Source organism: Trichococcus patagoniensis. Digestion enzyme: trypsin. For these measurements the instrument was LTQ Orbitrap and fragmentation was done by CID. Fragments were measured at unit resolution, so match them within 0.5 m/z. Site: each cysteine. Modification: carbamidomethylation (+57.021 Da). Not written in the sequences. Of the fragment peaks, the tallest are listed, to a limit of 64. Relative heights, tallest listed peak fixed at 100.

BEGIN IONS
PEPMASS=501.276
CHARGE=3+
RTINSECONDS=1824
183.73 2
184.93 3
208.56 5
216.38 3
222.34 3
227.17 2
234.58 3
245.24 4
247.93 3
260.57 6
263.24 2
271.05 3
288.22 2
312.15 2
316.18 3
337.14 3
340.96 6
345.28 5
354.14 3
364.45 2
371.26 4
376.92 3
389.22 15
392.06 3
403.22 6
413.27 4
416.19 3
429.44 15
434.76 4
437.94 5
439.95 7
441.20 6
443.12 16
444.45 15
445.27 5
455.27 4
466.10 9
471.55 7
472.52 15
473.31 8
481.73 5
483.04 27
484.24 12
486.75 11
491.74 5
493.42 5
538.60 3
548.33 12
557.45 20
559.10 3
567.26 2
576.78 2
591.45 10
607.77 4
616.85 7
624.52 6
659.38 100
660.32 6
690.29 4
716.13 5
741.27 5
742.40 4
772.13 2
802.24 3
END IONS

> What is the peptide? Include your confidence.
AIGRPENFDITIR
Probability: 98%

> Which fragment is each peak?
y11²⁺ at 659.38, b10²⁺ at 557.45, b8²⁺ at 443.12, y3 at 389.22, b10-H2O²⁺ at 548.33, y3-H2O at 371.26, y2 at 288.22

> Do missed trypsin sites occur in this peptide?
None present.

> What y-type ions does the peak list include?
y2, y3 and y11.